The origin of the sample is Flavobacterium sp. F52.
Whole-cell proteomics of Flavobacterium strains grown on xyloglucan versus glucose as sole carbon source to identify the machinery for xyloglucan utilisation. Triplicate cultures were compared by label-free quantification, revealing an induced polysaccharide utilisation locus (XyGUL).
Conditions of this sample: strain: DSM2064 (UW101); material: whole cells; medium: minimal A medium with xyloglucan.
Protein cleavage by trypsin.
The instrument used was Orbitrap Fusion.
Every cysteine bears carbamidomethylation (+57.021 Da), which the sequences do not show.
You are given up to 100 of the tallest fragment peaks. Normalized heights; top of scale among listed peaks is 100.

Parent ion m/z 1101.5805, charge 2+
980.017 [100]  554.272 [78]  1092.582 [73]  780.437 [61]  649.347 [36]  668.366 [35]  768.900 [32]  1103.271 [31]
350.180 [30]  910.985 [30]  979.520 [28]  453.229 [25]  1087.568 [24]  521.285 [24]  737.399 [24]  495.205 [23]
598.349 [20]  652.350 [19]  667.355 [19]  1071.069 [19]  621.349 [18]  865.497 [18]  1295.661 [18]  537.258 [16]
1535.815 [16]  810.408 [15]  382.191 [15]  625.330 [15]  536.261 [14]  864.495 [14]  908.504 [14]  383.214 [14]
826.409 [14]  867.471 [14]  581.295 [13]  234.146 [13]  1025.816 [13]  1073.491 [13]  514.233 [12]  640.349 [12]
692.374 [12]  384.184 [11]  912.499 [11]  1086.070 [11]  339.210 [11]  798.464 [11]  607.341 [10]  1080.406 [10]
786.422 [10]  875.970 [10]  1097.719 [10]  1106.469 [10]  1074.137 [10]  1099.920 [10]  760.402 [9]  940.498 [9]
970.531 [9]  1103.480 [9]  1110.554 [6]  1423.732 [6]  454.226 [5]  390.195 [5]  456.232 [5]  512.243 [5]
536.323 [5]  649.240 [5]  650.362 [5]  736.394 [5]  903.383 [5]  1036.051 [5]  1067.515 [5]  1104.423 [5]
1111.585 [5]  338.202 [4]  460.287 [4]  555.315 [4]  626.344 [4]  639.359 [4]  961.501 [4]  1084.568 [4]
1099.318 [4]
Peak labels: b5 (554.272), precursor-H2O^2 (1092.582), b7 (780.437), b6-H2O (649.347), y16^2 (910.985), y8 (979.520), b4 (453.229), b6 (667.355), y13 (1535.815), b3 (382.191), b5-H2O (536.261), y7 (864.495), b8 (908.504), y17-H2O^2 (970.531), b10 (1110.554), y6 (736.394), y18^2 (1036.051), y4 (460.287), a6 (639.359), y8-H2O (961.501)
Candidate sequences:
#1 MIHATILQSDLDKEFSVVR - 0.99
Mods: none
Formula: C97H160N26O30S
Share of listed intensity explained: 35%
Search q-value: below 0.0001